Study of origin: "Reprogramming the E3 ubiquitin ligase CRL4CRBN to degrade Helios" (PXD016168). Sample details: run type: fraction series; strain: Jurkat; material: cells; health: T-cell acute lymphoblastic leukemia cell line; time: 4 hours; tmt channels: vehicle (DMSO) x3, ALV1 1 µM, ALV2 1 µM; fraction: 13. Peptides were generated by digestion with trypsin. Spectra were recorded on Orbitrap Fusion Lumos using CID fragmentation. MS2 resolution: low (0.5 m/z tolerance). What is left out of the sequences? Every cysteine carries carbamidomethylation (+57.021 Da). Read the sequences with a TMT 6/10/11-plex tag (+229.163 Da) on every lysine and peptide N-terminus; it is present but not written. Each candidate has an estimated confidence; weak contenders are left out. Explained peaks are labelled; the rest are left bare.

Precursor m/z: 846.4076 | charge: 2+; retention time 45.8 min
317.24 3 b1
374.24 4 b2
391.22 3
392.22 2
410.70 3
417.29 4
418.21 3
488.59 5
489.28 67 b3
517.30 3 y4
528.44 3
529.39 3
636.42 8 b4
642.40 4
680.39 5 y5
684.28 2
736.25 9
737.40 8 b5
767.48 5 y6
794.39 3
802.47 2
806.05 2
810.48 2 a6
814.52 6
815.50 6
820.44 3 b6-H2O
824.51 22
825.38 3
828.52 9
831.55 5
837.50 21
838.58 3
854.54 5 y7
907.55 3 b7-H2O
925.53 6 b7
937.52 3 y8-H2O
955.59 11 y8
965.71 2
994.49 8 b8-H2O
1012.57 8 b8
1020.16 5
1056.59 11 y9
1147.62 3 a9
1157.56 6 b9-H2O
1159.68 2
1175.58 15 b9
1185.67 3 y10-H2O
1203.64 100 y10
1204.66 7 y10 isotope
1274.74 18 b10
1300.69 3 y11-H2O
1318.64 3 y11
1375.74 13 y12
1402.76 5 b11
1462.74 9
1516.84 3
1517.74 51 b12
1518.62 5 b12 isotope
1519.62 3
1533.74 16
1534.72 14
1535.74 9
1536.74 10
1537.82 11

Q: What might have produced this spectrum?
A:
1. SGDFTTSSYVQDR: 99%